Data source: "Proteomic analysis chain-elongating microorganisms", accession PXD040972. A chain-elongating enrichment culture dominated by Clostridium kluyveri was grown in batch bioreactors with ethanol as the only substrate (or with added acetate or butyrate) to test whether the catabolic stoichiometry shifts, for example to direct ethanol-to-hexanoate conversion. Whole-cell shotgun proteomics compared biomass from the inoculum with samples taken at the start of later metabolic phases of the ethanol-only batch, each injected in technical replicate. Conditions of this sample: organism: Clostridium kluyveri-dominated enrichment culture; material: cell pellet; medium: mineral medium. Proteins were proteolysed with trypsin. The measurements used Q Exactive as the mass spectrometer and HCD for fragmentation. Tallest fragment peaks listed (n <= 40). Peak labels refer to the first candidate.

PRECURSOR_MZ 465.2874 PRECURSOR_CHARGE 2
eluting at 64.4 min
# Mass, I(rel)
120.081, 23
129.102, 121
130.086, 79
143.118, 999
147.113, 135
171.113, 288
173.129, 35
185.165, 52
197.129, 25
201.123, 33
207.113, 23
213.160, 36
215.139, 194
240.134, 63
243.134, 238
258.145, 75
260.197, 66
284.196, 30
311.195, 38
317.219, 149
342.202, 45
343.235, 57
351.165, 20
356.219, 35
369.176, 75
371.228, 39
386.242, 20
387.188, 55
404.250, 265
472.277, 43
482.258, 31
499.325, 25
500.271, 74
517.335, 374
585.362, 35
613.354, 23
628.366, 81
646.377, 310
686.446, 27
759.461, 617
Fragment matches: 147.11 y1 +K, 260.20 y2 +L, 317.22 y3 +G, 404.25 y4 +S, 517.34 y5 +L, 646.38 y6 +E, 759.46 y7 +L, 171.11 b2 +AV, 284.20 b3 +L, 613.35 b6 +ELS, 129.10 y1-H2O, 130.09 y1-NH3, 386.24 y4-H2O, 499.33 y5-H2O, 628.37 y6-H2O, 371.23 y7-H2O(2+), 143.12 a2, 585.36 a6, 173.13 int(LS-CO), 185.17 int(VL-CO), 201.12 int(LS), 213.16 int(VL), 215.14 int(LE-CO), 240.13 int(LSG-H2O), 243.13 int(LE), 258.15 int(LSG), 342.20 int(VLE), 356.22 int(LEL), 387.19 int(ELSG)
Ranking: {"AVLELSGLK": 0.99}
Modifications: none; Calculated monoisotopic mass: 928.5593 Da; Precursor mass error: +1.0 ppm; Matched intensity: 91%; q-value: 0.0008; Measured neutral mass: 928.560 Da